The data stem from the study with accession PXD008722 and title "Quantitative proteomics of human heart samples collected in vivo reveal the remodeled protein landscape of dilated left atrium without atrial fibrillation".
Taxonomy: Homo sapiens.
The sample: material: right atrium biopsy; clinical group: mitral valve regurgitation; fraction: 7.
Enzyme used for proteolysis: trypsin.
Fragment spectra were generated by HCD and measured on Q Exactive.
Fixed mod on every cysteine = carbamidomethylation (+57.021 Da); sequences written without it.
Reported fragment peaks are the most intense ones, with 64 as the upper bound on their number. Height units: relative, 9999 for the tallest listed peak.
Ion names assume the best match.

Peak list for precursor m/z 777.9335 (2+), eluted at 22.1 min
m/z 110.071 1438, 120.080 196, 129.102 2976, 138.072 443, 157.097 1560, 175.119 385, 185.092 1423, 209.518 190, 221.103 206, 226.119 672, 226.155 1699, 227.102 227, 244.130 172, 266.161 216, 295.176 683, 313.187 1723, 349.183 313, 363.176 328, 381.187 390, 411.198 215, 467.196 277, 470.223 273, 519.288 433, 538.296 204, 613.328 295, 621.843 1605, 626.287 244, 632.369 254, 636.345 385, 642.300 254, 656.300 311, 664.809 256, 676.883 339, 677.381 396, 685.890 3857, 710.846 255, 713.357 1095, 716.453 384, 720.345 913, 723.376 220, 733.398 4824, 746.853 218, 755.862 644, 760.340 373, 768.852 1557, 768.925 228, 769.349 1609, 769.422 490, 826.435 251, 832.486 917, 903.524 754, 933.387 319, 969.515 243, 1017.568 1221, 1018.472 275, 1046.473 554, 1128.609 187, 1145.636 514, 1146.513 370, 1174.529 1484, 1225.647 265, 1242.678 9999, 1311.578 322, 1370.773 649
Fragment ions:
a(2) 157.097
y(1) 175.119
b(2) 185.092
PQ internal 226.119
PK internal 226.155
b(3)-H2O 295.176
b(3) 313.187
y(3) 349.183
PQNA internal 411.198
y(5) 519.288
b(5) 538.296
y(12)-NH3(2+) 613.328
y(12)(2+) 621.843
y(6) 632.369
PKPQNA internal 636.345
y(13)-H2O(2+) 676.883
y(13)-NH3(2+) 677.381
y(13)(2+) 685.890
b(7) 723.376
prec-H2O(2+) 768.925
prec-NH3(2+) 769.422
y(8) 832.486
y(9) 903.524
y(10) 1017.568
y(11)-NH3 1128.609
y(12)-NH3 1225.647
y(12) 1242.678
y(13) 1370.773
Peptide: SPKPQNAVTIAVSSR
How sure: 99%
Could also be: n/a
Modifications: none
Formula: C66H115N21O22
Calculated monoisotopic mass: 1553.8526 Da
Matched intensity: 56%
Backbone bonds with an ion: 9 of 14
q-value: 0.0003
Organism: Homo sapiens